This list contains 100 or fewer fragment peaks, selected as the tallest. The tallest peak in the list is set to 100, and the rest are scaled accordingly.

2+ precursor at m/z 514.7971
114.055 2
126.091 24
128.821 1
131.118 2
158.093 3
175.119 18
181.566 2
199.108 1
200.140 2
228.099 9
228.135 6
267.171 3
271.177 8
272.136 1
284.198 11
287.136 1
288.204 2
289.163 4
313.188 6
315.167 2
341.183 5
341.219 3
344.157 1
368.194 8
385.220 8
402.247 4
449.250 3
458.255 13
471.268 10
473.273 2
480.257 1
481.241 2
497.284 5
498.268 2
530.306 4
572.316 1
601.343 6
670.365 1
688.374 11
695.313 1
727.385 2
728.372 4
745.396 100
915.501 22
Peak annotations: 745.396 y7, 126.091 Imm-K(ac)-NH3, 915.501 y8, 175.119 y1, 458.255 y8++, 284.198 b2, 688.374 y6, 385.220 y3-NH3, 313.188 internal AQI, 601.343 y5, 228.135 internal K[Acetyl]G, 402.247 y3, 530.306 y4, 289.163 y2, 728.372 y7-NH3, 158.093 y1-NH3, 449.250 y8-H2O++, 341.219 b3, 267.171 b2-NH3, 727.385 y7-H2O, 315.167 internal K[Acetyl]GS, 200.140 internal K[Acetyl]G-CO, 272.136 y2-NH3, 344.157 internal GSAQ, 287.136 internal SAQ, 670.365 y6-H2O
Putative peptide: IK[Acetyl]GSAQINR, 99%
Modifications: acetylation on K2
Molecular formula: C43H77N15O14
Precursor mass error: +2.1 ppm
Explained intensity: 80%
Backbone bonds with an ion: 8 of 8
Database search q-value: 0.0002
Protein's organism: Saccharomyces cerevisiae
Precursor neutral mass: 1027.580 Da

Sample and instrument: The material is from Saccharomyces cerevisiae. Sample conditions: material: cells; medium: medium lacking leucine and uracil. Digestion protease: trypsin. MS instrument: Orbitrap Eclipse | fragmentation: HCD.